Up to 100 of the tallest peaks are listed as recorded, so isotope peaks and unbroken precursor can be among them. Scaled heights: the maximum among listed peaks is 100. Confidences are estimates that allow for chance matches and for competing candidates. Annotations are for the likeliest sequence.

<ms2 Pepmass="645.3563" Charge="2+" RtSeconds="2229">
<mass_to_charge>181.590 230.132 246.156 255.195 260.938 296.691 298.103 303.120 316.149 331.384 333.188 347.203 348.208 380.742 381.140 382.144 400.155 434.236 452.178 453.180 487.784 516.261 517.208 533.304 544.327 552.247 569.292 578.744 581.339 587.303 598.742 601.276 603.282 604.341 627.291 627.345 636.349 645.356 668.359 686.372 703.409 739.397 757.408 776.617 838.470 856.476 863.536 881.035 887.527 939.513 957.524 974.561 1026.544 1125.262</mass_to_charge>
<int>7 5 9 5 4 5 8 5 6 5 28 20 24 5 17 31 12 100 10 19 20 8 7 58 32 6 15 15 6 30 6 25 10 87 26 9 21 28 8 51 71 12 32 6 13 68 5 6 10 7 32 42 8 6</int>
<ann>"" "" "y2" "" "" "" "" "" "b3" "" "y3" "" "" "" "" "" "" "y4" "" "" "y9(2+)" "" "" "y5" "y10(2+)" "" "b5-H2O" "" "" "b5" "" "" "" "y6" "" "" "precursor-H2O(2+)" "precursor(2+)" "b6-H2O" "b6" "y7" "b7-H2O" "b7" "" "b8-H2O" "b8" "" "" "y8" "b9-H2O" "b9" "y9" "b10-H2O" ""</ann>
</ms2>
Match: SDISK(prop)VAVTSAR 90%
Calculated mass: 1288.6987 Da; Intensity explained: 71%; Bonds covered: 9 of 11; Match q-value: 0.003; Neutral mass: 1288.698 Da; Order not fixed by the main ion series: S1-D2, A11-R12

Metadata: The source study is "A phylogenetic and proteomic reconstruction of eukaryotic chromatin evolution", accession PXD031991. The sample: organism: Acanthamoeba castellanii; extract: acid-extracted histones. Proteins were proteolysed with trypsin. MS/MS on Orbitrap Fusion Lumos, fragmentation by CID.